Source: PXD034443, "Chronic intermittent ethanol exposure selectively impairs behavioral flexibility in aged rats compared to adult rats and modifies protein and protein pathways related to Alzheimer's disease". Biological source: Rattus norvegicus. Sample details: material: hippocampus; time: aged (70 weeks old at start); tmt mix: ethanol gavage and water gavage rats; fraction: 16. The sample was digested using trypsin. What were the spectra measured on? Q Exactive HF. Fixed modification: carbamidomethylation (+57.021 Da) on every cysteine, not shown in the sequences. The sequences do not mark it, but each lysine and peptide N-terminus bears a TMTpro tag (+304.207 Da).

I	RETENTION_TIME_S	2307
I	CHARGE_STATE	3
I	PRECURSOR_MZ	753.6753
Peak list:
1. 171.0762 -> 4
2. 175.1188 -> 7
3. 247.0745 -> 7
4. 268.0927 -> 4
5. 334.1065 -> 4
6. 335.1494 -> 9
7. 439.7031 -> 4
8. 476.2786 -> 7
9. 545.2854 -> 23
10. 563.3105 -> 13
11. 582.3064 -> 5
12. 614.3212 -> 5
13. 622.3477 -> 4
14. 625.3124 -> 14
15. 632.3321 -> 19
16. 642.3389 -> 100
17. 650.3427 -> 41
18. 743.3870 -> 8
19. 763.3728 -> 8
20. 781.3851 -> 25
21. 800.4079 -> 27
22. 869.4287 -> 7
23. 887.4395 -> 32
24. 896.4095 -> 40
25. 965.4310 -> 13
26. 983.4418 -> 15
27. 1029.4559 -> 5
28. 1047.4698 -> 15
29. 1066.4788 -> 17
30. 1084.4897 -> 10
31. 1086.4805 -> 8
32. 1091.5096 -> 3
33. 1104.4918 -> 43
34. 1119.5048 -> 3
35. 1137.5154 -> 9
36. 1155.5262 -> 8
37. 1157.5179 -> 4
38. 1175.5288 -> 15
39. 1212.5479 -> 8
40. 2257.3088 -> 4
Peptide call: GNSSMDSTAGCSGTPPICR
Chance of being right: 0.99
Chemical formula: C82[13C]7H148N26[15N]2O34S3
Calculated mass: 2258.0050 Da
Intensity explained: 95%
Cleavages seen: 16 of 18
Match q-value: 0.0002
Protein: Neurofibromin (Nf1, P97526)
Species: Rattus norvegicus
Observed mass: 2258.004 Da
Marked peaks:
642.34,y(5)
1104.49,y(10)
650.34,b(4)
896.41,b(6)
887.44,y(8)
800.41,y(7)
781.39,b(5)
545.29,y(4)
632.33,b(4)-H2O
1066.48,b(8)-H2O
1175.53,y(11)
1047.47,y(9)
983.44,b(7)
625.31,y(5)-NH3
563.31,b(3)
965.43,b(7)-H2O
1084.49,b(8)
1137.52,b(9)-H2O
335.15,y(2)
763.37,b(5)-H2O
743.39,y(6)
1212.55,b(10)
1155.53,b(9)
1086.48,y(10)-H2O
175.12,y(1)
476.28,b(2)
869.43,y(8)-H2O
247.07,internal-MD
1029.46,y(9)-H2O
622.35,a(4)
1157.52,y(11)-H2O
334.11,internal-SMD